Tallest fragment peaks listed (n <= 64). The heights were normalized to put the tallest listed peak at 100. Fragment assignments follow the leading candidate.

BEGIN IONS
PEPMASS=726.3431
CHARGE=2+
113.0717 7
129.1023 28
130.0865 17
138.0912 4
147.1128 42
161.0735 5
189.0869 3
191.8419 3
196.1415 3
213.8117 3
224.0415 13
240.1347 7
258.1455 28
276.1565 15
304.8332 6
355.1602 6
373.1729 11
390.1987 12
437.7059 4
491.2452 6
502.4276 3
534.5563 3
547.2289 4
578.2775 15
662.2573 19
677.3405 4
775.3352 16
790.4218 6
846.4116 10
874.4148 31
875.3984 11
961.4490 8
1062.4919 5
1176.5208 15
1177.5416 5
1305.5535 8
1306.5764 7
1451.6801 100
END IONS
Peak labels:
129.1023: y1-H2O
130.0865: y1-NH3
147.1128: y1
161.0735: a2
189.0869: ST internal
258.1455: y2-H2O
276.1565: y2
373.1729: y3-NH3
390.1987: y3
437.7059: b8^2
491.2452: y4
547.2289: b5
578.2775: y5
662.2573: b6
677.3405: y6
775.3352: b7
790.4218: y7
846.4116: a8
874.4148: b8
961.4490: b9
1062.4919: b10
1176.5208: b11
1305.5535: b12
1451.6801: precursor
Peptide: GMSRDDLVSTNEK
Match confidence: 99%
Other contenders: none
Mods: none; Formula: C57H98N18O24S; Calculated mass: 1450.6722 Da; Precursor error: -0.4 ppm; Share of listed intensity explained: 83%; Species: Bacillus subtilis; Termini: one end was not made by the enzyme; Order taken from the database: G1-D5

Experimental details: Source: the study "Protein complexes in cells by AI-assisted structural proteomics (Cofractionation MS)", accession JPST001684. The analysed material came from Bacillus subtilis subsp. subtilis str. 168. Sample conditions: strain: 168. Protein digestion was performed with trypsin. The data come from Q Exactive.